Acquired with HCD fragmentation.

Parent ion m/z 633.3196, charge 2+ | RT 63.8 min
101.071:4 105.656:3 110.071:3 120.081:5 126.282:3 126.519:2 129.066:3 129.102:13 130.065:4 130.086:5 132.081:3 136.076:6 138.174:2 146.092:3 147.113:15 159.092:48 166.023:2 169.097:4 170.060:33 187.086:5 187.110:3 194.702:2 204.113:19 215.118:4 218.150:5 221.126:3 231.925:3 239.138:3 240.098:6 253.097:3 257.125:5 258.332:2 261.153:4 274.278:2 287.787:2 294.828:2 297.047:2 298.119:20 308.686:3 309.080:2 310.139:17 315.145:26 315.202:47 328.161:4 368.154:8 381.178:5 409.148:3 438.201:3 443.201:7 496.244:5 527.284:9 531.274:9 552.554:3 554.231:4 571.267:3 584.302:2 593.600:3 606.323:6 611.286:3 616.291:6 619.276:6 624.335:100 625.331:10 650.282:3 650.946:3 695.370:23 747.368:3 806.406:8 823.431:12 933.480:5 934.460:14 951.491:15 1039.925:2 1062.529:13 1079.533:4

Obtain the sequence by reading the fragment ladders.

Precursor m/z 633.3196, charge 2+, neutral mass 1264.625 Da.

y ladder, starting at 19.018 for water plus a proton, read from the C-terminus:
y1 147.113: +128.095 = K
y2 218.150: +71.037 = A
y3 315.202: +97.052 = P
y5 527.284: +212.082 = tentatively D + P, order unknown
y6 624.335: +97.051 = P
y7 695.370: +71.035 = A
y8 823.431: +128.061 = Q
y9 951.491: +128.060 = Q
Final y -> MH+: 314.14 = tentatively Q + W, order unknown

With a proton (1.007) as the starting point, the b ladder from the N-terminus reads:
b2 315.145: +314.138 = tentatively Q + W, order unknown
b3 443.201: +128.056 = Q
b4 571.267: +128.066 = Q

Result: {314.138}QQAP{212.082}PAK, incomplete where a mass is shown.

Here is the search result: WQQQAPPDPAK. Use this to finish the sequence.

WQ weighs 314.138, for the gap of 314.138.
PD weighs 212.080, for the gap of 212.082.
Total: 1264.620 Da calculated, 1264.625 Da from the precursor.

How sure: 0.99
Assigned peaks: 624.335: y6 | 159.092: imm W | 315.202: y3 | 315.145: b2 | 695.370: y7 | 298.119: b2-NH3 | 310.139: internal PPD | 951.491: y9 | 147.113: y1 | 934.460: y9-NH3 | 129.102: y1-H2O | 1062.529: y10-NH3 | 823.431: y8 | 531.274: y10-H2O^2+ | 527.284: y5 | 806.406: y8-NH3 | 443.201: b3 | 606.323: y6-H2O | 381.178: internal APPD | 218.150: y2 | 130.086: y1-NH3 | 257.125: internal QQ | 933.480: y9-H2O | 169.097: internal AP | 554.231: b4-NH3 | 328.161: internal QQA | 101.071: imm Q | 571.267: b4